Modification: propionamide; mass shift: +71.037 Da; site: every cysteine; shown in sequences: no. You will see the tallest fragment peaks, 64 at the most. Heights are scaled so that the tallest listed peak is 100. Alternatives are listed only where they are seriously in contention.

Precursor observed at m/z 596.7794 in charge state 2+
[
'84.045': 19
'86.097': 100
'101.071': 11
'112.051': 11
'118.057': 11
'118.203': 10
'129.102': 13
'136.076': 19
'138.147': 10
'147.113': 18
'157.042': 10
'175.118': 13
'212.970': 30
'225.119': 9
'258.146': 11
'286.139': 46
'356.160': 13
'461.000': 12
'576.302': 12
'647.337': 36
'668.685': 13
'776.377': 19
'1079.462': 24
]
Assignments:
- y1+ +K, 147.113
- y5+, 576.302
- y6+ +A, 647.337
- y7+ +E, 776.377
- y10+ +GDM, 1079.462
- b3+ +LGD, 286.139
- y1-H2O+, 129.102
- a3+, 258.146
- immonium E-H2O, 84.045
- immonium L/I, 86.097
- immonium Q, 101.071
Likeliest peptide: LGDMEAATEQK
Est. probability: 0.99
Modifications: none; Chemical formula: C48H81N13O20S; Error: +0.1 ppm; Bonds covered: 6 of 10; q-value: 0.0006; Protein: Oxysterol-binding protein (OSBPL10, F1MFD9); Residues: 714-724; Protein's organism: Bos taurus; Observed mass: 1191.544 Da

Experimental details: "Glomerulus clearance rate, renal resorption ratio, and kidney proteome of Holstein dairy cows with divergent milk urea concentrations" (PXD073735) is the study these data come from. The sample comes from Bos taurus. Sample conditions: strain: German Holstein; material: kidney cortex and medulla; medium: total mixed ration, 15% crude protein. For digestion, trypsin was used. MS/MS acquired on Q Exactive HF.